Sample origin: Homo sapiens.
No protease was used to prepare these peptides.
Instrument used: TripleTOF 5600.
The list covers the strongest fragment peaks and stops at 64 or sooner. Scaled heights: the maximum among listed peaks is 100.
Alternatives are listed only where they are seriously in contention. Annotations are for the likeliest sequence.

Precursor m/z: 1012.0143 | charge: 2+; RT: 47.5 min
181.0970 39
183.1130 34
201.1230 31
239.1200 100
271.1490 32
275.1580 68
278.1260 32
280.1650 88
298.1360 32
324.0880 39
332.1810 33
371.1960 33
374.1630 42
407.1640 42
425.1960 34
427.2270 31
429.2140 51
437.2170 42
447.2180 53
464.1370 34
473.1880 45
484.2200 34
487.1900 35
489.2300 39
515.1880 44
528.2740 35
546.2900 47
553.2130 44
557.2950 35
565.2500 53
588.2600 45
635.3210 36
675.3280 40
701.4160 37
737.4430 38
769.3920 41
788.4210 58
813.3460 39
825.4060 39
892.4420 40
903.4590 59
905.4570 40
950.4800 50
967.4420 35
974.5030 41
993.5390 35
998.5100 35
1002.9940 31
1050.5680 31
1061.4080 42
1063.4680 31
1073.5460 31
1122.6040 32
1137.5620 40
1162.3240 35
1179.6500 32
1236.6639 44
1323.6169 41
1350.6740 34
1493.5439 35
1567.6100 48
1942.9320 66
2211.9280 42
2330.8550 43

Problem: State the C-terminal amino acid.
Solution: Glutamine (Q).

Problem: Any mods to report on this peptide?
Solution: Negative.

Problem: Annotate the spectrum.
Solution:
ion	m/z
b_3-H2O	280.1650
y_3	332.1810
ENY internal	407.1640
y_4-H2O	429.2140
y_4	447.2180
y_5-H2O	528.2740
y_5	546.2900
y_6	675.3280
b_7-H2O	769.3920
y_7	788.4210
y_8	903.4590
y_16-NH3^2	905.4570
b_8	950.4800
y_9	974.5030
precursor-H2O^2	1002.9940
y_10	1073.5460
y_11	1236.6639
y_12	1350.6740

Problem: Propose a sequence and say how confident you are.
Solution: VPTVFENYVADIEVDGKQ
Posterior probability: 95%

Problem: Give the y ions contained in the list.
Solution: y3, y4, y5, y6, y7, y8, y9, y10, y11 and y12.

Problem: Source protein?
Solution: Transforming protein RhoA (RHOA, P61586), residues 35 to 52; the same sequence is also encoded elsewhere (other genes: 1).